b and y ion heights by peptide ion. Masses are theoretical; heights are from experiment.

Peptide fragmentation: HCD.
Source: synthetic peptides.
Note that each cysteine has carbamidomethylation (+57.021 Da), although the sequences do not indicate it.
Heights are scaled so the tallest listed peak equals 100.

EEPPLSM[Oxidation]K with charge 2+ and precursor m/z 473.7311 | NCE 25
m_z=344.689; RelativeIntensity=100; label=y6^2+ / m_z=688.370; RelativeIntensity=35; label=y6 / m_z=591.317; RelativeIntensity=16; label=y5 / m_z=259.092; RelativeIntensity=10; label=b2 / m_z=381.180; RelativeIntensity=5; label=y3 /
m_z=494.264; RelativeIntensity=2; label=y4 / m_z=296.162; RelativeIntensity=1; label=y5^2+ / m_z=294.148; RelativeIntensity=1; label=y2 / m_z=147.113; RelativeIntensity=1; label=y1 / m_z=356.145; RelativeIntensity=1; label=b3

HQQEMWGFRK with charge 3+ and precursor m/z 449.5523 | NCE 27
m_z=507.304; RelativeIntensity=100; label=y4 / m_z=523.226; RelativeIntensity=80; label=b4 / m_z=693.383; RelativeIntensity=76; label=y5 / m_z=654.266; RelativeIntensity=53; label=b5 / m_z=450.282; RelativeIntensity=22; label=y3 /
m_z=394.183; RelativeIntensity=18; label=b3 / m_z=347.195; RelativeIntensity=18; label=y5^2+ / m_z=266.125; RelativeIntensity=17; label=b2 / m_z=262.117; RelativeIntensity=12; label=b4^2+ / m_z=412.715; RelativeIntensity=9; label=y6^2+ /
m_z=254.156; RelativeIntensity=9; label=y4^2+ / m_z=824.424; RelativeIntensity=8; label=y6 / m_z=605.295; RelativeIntensity=7; label=y9^2+ / m_z=147.113; RelativeIntensity=4; label=y1 / m_z=420.677; RelativeIntensity=3; label=b6^2+ /
m_z=541.266; RelativeIntensity=3; label=y8^2+ / m_z=600.772; RelativeIntensity=3; label=b9^2+ / m_z=303.214; RelativeIntensity=2; label=y2 / m_z=449.187; RelativeIntensity=2; label=b7^2+ / m_z=477.237; RelativeIntensity=2; label=y7^2+ /
m_z=840.346; RelativeIntensity=1; label=b6 / m_z=897.367; RelativeIntensity=1; label=b7 / m_z=225.645; RelativeIntensity=1; label=y3^2+ / m_z=953.466; RelativeIntensity=1; label=y7 / m_z=327.637; RelativeIntensity=1; label=b5^2+ /
m_z=197.595; RelativeIntensity=1; label=b3^2+

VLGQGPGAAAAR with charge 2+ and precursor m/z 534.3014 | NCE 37
m_z=670.363; RelativeIntensity=100; label=y8 / m_z=855.443; RelativeIntensity=92; label=y10 / m_z=613.342; RelativeIntensity=63; label=y7 / m_z=213.160; RelativeIntensity=32; label=b2 / m_z=388.230; RelativeIntensity=22; label=y4 /
m_z=516.289; RelativeIntensity=19; label=y6 / m_z=175.119; RelativeIntensity=17; label=y1 / m_z=307.174; RelativeIntensity=16; label=y7^2+ / m_z=459.267; RelativeIntensity=13; label=y5 / m_z=798.422; RelativeIntensity=9; label=y9 /
m_z=317.193; RelativeIntensity=8; label=y3 / m_z=270.181; RelativeIntensity=7; label=b3 / m_z=968.527; RelativeIntensity=6; label=y11 / m_z=246.156; RelativeIntensity=4; label=y2 / m_z=335.685; RelativeIntensity=4; label=y8^2+ /
m_z=428.225; RelativeIntensity=1; label=y10^2+

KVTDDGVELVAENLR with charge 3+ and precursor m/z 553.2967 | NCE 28
m_z=602.326; RelativeIntensity=100; label=y5 / m_z=844.405; RelativeIntensity=54; label=b8 / m_z=701.394; RelativeIntensity=39; label=y6 / m_z=957.489; RelativeIntensity=39; label=b9 / m_z=531.289; RelativeIntensity=32; label=y4 /
m_z=715.362; RelativeIntensity=18; label=b7 / m_z=616.294; RelativeIntensity=15; label=b6 / m_z=814.478; RelativeIntensity=13; label=y7 / m_z=479.248; RelativeIntensity=11; label=b9^2+ / m_z=422.706; RelativeIntensity=10; label=b8^2+ /
m_z=402.246; RelativeIntensity=9; label=y3 / m_z=351.201; RelativeIntensity=9; label=y6^2+ / m_z=301.666; RelativeIntensity=5; label=y5^2+ / m_z=528.782; RelativeIntensity=5; label=b10^2+ / m_z=943.521; RelativeIntensity=4; label=y8 /
m_z=1056.557; RelativeIntensity=3; label=b10 / m_z=358.185; RelativeIntensity=3; label=b7^2+ / m_z=407.743; RelativeIntensity=3; label=y7^2+ / m_z=175.119; RelativeIntensity=3; label=y1 / m_z=288.203; RelativeIntensity=2; label=y2 /
m_z=559.272; RelativeIntensity=2; label=b5 / m_z=444.245; RelativeIntensity=1; label=b4 / m_z=329.218; RelativeIntensity=1; label=b3 / m_z=765.394; RelativeIntensity=1; label=y14^2+ / m_z=472.264; RelativeIntensity=1; label=y8^2+ /
m_z=564.301; RelativeIntensity=1; label=b11^2+ / m_z=1127.594; RelativeIntensity=1; label=b11 / m_z=266.148; RelativeIntensity=1; label=y4^2+ / m_z=308.650; RelativeIntensity=1; label=b6^2+